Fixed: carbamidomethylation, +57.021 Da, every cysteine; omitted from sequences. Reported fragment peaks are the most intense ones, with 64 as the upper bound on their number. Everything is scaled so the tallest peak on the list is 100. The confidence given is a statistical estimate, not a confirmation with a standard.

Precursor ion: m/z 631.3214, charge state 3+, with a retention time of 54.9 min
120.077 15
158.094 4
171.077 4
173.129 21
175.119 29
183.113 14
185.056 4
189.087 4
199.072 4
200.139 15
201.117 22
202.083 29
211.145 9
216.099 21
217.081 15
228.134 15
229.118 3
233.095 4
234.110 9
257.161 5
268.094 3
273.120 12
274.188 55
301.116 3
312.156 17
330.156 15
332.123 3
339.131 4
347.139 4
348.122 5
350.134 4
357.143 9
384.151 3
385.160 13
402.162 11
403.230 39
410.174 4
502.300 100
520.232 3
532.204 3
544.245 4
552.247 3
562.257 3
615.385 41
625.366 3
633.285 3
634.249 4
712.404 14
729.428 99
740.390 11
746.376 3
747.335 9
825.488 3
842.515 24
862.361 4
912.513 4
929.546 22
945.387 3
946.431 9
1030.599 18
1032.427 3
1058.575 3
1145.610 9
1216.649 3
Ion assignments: 175.12 [y_1], 274.19 [y_2], 403.23 [y_3], 502.30 [y_4], 615.39 [y_5], 729.43 [y_6], 842.52 [y_7], 929.55 [y_8], 1030.60 [y_9], 1145.61 [y_10], 1216.65 [y_11], 562.26 [b_5], 747.34 [b_7], 862.36 [b_8], 158.09 [y_1-17], 257.16 [y_2-17], 712.40 [y_6-17], 825.49 [y_7-17], 912.51 [y_8-17], 183.11 [b_2-18], 312.16 [b_3-18], 544.25 [b_5-18], 945.39 [b_9-18], 1032.43 [b_10-18], 173.13 [a_2], 171.08 [int TS-18], 189.09 [int TS], 199.07 [int SE-18], 200.14 [int LN-28], 216.10 [int TN], 217.08 [int SE], 228.13 [int LN], 229.12 [int VE], 233.10 [int MT], 301.12 [int NAD], 347.14 [int MTN], 348.12 [int SEM], 402.16 [int TNAD]
Matches:
1. LSEMTNADTSLNIVEVR, 99%
Formula: C78H134N22O30S | Monoisotopic mass: 1890.9357 Da | Error: +3.5 ppm | Explained intensity: 76% | Protein: Small ribosomal subunit protein uS3 (rpsC, Q57CR4) | Residues: 91-107 | Species: Brucella abortus | Observed mass: 1890.942 Da | Residues whose order the peaks leave open: L1-T5

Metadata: Sample species: Brucella abortus. Protease for the digest: trypsin. MS instrument: Q Exactive.